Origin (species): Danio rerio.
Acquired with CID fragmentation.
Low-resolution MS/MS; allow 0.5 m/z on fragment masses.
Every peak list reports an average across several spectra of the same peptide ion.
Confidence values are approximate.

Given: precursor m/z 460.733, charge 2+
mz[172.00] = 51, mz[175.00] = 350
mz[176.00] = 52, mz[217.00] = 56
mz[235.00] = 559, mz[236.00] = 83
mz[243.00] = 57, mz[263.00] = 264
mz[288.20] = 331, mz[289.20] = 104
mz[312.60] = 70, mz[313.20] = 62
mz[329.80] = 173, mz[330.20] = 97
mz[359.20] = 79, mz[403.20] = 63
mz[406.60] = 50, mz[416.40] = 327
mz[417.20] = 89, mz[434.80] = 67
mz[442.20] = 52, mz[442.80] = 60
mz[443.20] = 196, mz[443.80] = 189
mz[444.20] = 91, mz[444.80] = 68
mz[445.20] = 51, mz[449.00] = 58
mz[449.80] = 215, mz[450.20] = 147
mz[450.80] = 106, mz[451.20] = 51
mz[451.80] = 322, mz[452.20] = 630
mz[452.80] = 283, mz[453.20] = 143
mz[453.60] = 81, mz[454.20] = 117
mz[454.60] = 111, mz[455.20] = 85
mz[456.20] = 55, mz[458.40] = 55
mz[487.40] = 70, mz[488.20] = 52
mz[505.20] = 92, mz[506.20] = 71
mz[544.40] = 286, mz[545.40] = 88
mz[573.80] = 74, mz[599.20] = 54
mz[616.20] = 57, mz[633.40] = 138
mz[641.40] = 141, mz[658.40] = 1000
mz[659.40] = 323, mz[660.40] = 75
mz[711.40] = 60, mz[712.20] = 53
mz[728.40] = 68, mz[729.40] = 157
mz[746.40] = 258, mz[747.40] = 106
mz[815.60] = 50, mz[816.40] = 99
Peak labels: 175.00 = y1, 288.20 = y2, 416.40 = y3, 544.40 = y4, 658.40 = y5, 329.80 = y5^2, 263.00 = b2, 505.20 = b4, 633.40 = b5, 746.40 = b6, 641.40 = y5-17, 359.20 = b3-18, 616.20 = b5-17, 728.40 = b6-18, 729.40 = b6-17, 235.00 = a2, 452.20 = prec-18^2, 417.20 = y3 iso1, 545.40 = y4 iso1, 659.40 = y5 iso1, 747.40 = b6 iso1
Peptide matches:
1. DFNQQIR, confident
PTMs: none
Theoretical neutral mass: 919.4512 Da
Share of listed intensity explained: 58%
Backbone bonds with an ion: 5 of 6